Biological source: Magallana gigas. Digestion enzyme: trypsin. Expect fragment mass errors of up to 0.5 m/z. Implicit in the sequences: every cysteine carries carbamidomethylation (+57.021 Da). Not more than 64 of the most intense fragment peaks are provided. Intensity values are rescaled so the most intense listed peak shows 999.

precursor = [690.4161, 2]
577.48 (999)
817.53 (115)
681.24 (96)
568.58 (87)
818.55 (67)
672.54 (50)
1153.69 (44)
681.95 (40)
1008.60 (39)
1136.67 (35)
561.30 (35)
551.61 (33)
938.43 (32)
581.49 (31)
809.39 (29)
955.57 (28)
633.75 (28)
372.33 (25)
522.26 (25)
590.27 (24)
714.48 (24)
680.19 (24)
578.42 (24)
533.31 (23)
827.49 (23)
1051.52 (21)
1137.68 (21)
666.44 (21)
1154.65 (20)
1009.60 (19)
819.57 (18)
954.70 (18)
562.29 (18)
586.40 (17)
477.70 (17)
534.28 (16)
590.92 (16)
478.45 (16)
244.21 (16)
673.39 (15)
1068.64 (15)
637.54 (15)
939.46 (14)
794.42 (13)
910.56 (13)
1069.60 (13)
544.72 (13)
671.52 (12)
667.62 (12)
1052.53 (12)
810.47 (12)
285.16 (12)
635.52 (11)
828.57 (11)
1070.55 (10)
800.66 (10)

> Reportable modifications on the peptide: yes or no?
Nope.

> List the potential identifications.
- LLPTQIQTIQPK | very high

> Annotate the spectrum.
244.21  y2
372.33  y3
586.40  y5
714.48  y6
827.49  y7
955.57  y8
1153.69  y10
577.48  y10²⁺
666.44  b6
1008.60  b9
568.58  y10-H2O²⁺
681.24  precursor-H2O²⁺
828.57  y7 13C
1009.60  b9 13C
1154.65  y10 13C